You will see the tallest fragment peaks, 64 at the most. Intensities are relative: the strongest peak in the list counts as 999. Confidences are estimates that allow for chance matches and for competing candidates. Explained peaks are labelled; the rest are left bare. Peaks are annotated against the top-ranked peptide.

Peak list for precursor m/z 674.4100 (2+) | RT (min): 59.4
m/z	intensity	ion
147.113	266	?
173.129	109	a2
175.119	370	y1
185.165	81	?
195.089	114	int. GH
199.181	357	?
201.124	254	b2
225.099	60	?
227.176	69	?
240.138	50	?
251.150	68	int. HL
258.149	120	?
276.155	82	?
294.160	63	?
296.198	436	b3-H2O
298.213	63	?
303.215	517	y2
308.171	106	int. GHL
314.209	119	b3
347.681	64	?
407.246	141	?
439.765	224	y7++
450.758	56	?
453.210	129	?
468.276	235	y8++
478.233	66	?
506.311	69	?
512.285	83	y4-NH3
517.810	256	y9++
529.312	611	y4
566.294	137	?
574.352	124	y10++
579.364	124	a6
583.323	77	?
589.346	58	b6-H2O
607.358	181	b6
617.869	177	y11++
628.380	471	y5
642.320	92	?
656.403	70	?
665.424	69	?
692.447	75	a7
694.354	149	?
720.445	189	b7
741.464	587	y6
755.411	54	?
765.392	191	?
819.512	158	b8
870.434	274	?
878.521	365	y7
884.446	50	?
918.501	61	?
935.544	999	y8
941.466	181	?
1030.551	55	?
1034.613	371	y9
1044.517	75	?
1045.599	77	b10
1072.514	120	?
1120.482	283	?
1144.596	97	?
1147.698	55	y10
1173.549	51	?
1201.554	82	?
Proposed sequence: LSIVGHLVPEKR [almost certain, 99%]
Mods: none
Formula: C61H106N18O16
Intensity explained: 66%
Cleavages seen: 10 of 11
Observed mass: 1346.805 Da
Stretches of unproven order: P9-E10
Probably mixed in: HSLDLQALNEQQEQLKK/3 at m/z 674.69, with y1 147.113, b2 225.099, b4 453.210, b5 566.294, b6 694.354, b7 765.392, y8 1030.551, y9 1144.596

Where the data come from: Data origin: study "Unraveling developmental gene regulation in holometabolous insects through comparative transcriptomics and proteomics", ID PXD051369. The sample under study is from Bombyx mori. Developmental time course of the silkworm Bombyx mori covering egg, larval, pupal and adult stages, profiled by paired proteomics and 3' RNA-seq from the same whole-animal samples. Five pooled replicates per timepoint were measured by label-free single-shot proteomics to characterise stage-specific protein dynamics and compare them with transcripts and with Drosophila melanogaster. The proteins underwent trypsin digestion. Acquired on Orbitrap Exploris 480 with HCD.